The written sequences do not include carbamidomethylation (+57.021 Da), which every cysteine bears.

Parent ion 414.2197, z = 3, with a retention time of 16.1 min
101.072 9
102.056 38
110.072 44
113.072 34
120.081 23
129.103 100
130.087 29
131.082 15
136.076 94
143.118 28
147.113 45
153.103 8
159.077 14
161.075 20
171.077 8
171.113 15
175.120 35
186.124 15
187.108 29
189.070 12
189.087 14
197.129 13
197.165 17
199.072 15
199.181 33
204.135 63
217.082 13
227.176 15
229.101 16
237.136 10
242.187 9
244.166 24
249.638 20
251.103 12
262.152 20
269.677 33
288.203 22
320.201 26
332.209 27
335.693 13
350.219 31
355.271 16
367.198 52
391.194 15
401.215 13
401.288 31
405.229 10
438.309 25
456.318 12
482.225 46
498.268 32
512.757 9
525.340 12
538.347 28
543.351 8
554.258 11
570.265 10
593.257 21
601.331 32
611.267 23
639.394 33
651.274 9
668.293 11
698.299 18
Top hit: KLLTSSEDYGK (high)
Elemental formula: C54H89N13O20
Calculated mass: 1239.6347 Da
Precursor error: +2.1 ppm
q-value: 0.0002
Protein match: Spectrin alpha chain, non-erythrocytic 1-like (LOC116308157, A0A6P8J9G7)
Location: 1730-1740
Observed mass: 1239.637 Da
Fragment matches:
y1 147.113
y2 204.135
y3 367.198
y4 482.225
y5 611.267
y6 698.299
b2 242.187
b3 355.271
b4 456.318
b5 543.351
y1-18 129.103
y1-17 130.087
y2-18 186.124
y2-17 187.108
y5-18 593.257
b4-18 438.309
b5-18 525.340
immonium E 102.056
immonium Y 136.076

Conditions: This one is from Actinia fragacea. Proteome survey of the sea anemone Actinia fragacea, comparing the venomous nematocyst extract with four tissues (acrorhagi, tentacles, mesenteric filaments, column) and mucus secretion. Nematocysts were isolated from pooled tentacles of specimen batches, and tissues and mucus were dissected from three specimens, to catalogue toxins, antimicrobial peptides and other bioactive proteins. Sample details: extract: SDT buffer protein extract, trypsin digest. Enzyme: trypsin. Measured on Q Exactive HF (HCD).